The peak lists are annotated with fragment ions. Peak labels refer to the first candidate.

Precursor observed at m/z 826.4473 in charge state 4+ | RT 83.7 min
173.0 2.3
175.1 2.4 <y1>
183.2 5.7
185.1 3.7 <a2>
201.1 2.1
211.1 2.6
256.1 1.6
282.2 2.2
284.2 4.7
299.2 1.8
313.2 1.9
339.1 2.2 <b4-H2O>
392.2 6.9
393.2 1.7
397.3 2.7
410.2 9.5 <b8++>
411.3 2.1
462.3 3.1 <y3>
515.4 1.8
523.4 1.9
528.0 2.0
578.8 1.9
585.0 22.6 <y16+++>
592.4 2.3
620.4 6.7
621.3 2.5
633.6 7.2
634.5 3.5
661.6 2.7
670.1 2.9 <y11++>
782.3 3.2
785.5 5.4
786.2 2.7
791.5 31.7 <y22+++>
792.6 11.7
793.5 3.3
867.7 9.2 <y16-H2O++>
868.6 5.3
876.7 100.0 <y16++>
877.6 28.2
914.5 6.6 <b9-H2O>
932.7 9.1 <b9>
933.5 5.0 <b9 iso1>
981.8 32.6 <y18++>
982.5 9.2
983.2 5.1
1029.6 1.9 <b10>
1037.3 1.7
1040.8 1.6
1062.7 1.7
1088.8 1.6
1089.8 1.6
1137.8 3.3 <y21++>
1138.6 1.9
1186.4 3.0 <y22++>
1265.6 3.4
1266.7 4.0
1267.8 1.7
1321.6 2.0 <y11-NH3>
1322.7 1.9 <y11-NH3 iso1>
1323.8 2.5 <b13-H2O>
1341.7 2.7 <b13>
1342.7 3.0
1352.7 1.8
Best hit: VLGSVEFSLPPSQPLPAGTSPIHTSLLDMRR
ID confidence: 0.90
Error: +3.3 ppm; Explained intensity: 60%; Bond coverage: 8 of 30; Order taken from the database: V1-S8, P11-Q13, P14-L15, P16-S20, P21-D28, M29-R30

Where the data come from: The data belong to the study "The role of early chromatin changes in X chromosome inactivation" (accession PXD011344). organism=Mus musculus. Nuclear extracts, anti-FLAG M2 magnetic bead IP, on-bead trypsin/LysC digestion, C18 StageTip desalting; nano-LC on 50 cm C18 column, 100 min gradient, Orbitrap Fusion with HCD fragmentation and ion trap MS2; label-free quantification. The sample: strain: TX1072 female embryonic stem cell line or derived clone; material: embryonic stem cell nuclear extract; extract: anti-FLAG immunoprecipitation, on-bead digest. Protease: trypsin. The mass spectrometer used was Orbitrap Fusion, with HCD as the fragmentation method. MS2 resolution: low (0.5 m/z tolerance).